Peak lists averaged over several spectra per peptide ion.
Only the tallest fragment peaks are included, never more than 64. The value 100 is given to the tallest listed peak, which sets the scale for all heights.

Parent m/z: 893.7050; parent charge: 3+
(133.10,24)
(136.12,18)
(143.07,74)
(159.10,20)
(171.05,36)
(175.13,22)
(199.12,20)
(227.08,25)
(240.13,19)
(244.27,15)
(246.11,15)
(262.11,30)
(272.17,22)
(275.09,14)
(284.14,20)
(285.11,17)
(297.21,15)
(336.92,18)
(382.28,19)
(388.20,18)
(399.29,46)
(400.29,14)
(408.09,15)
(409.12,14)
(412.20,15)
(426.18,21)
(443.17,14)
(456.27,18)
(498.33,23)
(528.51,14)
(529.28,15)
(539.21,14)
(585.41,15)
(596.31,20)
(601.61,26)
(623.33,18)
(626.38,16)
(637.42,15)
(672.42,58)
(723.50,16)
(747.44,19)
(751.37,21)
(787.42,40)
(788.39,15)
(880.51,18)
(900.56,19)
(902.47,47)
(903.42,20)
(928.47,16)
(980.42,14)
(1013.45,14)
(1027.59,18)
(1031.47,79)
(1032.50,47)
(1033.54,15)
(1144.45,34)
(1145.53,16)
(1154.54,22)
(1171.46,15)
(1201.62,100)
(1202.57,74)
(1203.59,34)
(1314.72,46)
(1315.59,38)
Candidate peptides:
- GIS[+79.9663]TDSAS[+79.9663]VNC[+57.0215]LLGLEDDSSVHSR - 30%
- GIS[+79.9663]TDS[+79.9663]ASVNC[+57.0215]LLGLEDDSSVHSR - 30%
- GISTDS[+79.9663]AS[+79.9663]VNC[+57.0215]LLGLEDDSSVHSR - 20%
- GIST[+79.9663]DSAS[+79.9663]VNC[+57.0215]LLGLEDDSSVHSR - 10%
The doubt is over which residue is modified.
Fragment assignments for the leading candidate:
(133.10,24) (n/a)
(136.12,18) (n/a)
(143.07,74) (a2)
(159.10,20) (n/a)
(171.05,36) (b2)
(175.13,22) (y1)
(199.12,20) (n/a)
(227.08,25) (n/a)
(240.13,19) (b3-H3PO4)
(244.27,15) (y2-H2O)
(246.11,15) (n/a)
(262.11,30) (y2)
(272.17,22) (n/a)
(275.09,14) (n/a)
(284.14,20) (n/a)
(285.11,17) (n/a)
(297.21,15) (n/a)
(336.92,18) (y6 2+)
(382.28,19) (y3-NH3)
(388.20,18) (n/a)
(399.29,46) (y3)
(400.29,14) (y3 isotope)
(408.09,15) (n/a)
(409.12,14) (n/a)
(412.20,15) (n/a)
(426.18,21) (n/a)
(443.17,14) (n/a)
(456.27,18) (b5-H3PO4)
(498.33,23) (y4)
(528.51,14) (n/a)
(529.28,15) (n/a)
(539.21,14) (n/a)
(585.41,15) (y5)
(596.31,20) (n/a)
(601.61,26) (n/a)
(623.33,18) (b6-H2O)
(626.38,16) (n/a)
(637.42,15) (n/a)
(672.42,58) (y6)
(723.50,16) (n/a)
(747.44,19) (n/a)
(751.37,21) (n/a)
(787.42,40) (y7)
(788.39,15) (y7 isotope)
(880.51,18) (b16-H2O 2+ or b9-H3PO4)
(900.56,19) (n/a)
(902.47,47) (y8)
(903.42,20) (y8 isotope)
(928.47,16) (n/a)
(980.42,14) (n/a)
(1013.45,14) (y9-H2O)
(1027.59,18) (n/a)
(1031.47,79) (y9)
(1032.50,47) (y9 isotope)
(1033.54,15) (n/a)
(1144.45,34) (y10)
(1145.53,16) (y10 isotope)
(1154.54,22) (b11-H3PO4)
(1171.46,15) (y21 2+)
(1201.62,100) (y11)
(1202.57,74) (y11 isotope)
(1203.59,34) (n/a)
(1314.72,46) (y12)
(1315.59,38) (y12 isotope)

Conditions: The biological material was derived from Zea mays. Acquired with HCD fragmentation. Fragment tolerance: 0.5 m/z.